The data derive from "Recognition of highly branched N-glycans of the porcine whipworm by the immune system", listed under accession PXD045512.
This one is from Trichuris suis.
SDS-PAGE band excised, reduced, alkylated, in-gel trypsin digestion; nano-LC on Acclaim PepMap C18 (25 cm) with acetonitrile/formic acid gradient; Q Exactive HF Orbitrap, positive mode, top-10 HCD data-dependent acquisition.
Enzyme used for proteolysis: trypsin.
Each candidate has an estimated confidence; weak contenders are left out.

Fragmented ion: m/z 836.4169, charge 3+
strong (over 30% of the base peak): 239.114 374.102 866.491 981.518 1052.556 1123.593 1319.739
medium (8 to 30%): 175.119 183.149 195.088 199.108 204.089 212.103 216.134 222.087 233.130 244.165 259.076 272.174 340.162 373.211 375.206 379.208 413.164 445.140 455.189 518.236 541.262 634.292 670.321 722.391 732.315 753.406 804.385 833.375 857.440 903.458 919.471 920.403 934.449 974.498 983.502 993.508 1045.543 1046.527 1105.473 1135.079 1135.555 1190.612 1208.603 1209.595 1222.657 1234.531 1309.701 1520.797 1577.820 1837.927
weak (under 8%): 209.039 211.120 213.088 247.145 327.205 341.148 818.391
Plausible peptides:
  THTDSKPYGPNSVAADINFIGFR (prob. 99%)
Calculated monoisotopic mass: 2506.2241 Da
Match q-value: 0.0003
Stretches of unproven order: T1-H2, S5-K6, P7-Y8, P10-N11, N18-I20, G21-F22
Fragment assignments: 1123.593 = y10; 239.114 = b2; 1052.556 = y9; 866.491 = y7; 981.518 = y8; 753.406 = y6; 175.119 = y1; 1222.657 = y11; 1309.701 = y12; 212.103 = internal PN; 1837.927 = y17; 974.498 = y18-H2O²⁺; 375.206 = internal INF; 670.321 = b6; 340.162 = b3; 919.471 = y17²⁺; 379.208 = y3; 455.189 = b4; 216.134 = internal SK; 1577.820 = y15; 1135.079 = y21²⁺; 1520.797 = y14; 634.292 = b12-H2O²⁺; 211.120 = a2